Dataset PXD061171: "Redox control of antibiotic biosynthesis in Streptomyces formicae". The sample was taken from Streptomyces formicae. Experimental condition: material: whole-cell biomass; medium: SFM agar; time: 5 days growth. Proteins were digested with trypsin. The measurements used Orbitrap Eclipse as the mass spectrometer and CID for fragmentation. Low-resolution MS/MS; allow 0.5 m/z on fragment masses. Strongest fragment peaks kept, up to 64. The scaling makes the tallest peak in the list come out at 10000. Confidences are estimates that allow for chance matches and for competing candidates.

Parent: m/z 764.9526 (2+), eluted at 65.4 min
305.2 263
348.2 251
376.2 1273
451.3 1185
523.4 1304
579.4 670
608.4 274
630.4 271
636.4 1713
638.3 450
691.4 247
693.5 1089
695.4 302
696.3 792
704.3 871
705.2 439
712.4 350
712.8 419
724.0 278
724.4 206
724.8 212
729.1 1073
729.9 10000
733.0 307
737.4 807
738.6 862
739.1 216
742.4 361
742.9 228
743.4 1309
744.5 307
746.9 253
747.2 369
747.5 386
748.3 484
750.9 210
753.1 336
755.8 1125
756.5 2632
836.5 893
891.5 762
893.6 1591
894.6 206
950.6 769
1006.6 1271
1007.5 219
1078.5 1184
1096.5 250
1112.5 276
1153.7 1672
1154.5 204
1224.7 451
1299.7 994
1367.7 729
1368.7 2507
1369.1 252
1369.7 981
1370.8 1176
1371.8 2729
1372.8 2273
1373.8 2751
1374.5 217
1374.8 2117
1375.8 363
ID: [TMTpro]-AFLEANQK[TMTpro]
Probability correct: 0.99
Modifications: a TMTpro tag on the N-terminus and a TMTpro tag on K8 | Formula: C57[13C]14H115N13[15N]4O19 | Calculated monoisotopic mass: 1527.8906 Da | Explained intensity: 28% | Bonds covered: 6 of 7 | Species: Streptomyces formicae | Observed mass: 1527.891 Da
Fragment assignments:
348.2 a1
376.2 b1
451.3 y1
523.4 b2
579.4 y2
608.4 a3
636.4 b3
693.5 y3
755.8 precursor-18(2+)
836.5 b5
893.6 y5
894.6 y5 isotope
950.6 b6
1006.6 y6
1007.5 y6 isotope
1078.5 b7
1153.7 y7
1154.5 y7 isotope